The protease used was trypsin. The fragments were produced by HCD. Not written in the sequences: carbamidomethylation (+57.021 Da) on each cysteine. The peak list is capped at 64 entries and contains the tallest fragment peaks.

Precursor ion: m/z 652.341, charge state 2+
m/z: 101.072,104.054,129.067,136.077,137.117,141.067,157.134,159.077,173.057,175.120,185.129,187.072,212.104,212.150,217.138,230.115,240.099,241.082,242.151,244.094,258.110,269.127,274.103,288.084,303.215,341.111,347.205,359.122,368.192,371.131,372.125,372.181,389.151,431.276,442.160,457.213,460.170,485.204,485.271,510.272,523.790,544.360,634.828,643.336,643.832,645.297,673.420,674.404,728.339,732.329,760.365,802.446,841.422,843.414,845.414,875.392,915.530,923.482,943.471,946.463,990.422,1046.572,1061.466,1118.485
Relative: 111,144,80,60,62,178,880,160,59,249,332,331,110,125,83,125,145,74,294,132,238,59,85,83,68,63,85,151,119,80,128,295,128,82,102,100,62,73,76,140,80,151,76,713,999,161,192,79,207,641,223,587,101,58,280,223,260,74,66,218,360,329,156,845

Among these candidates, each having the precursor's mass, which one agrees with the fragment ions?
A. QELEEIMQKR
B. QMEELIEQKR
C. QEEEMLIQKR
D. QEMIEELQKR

Answer: D, QEMIEELQKR.

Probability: 0.99
Fragment annotation:
175.120: y1+ +R
303.215: y2+ +K
431.276: y3+ +Q
544.360: y4+ +L
802.446: y6+ +EE
915.530: y7+ +I
1046.572: y8+ +M
523.790: y8++
258.110: b2+ +QE
389.151: b3+ +M
240.099: b2-H2O+
241.082: b2-NH3+
372.125: b3-NH3+
485.204: b4-NH3+
101.072: a1+
230.115: a2+
643.336: precursor-H2O++
643.832: precursor-NH3++
372.181: internal-IEE
104.054: immonium M
Probable co-eluting peptide: ALGADDSYYTAR/2 at m/z 651.81, with b2+ 185.129, b3+ 242.151, y3+ 347.205, y4+ 510.272, y6+ 760.365, y7+ 875.392, y8+ 990.422, y9+ 1061.466, y10+ 1118.485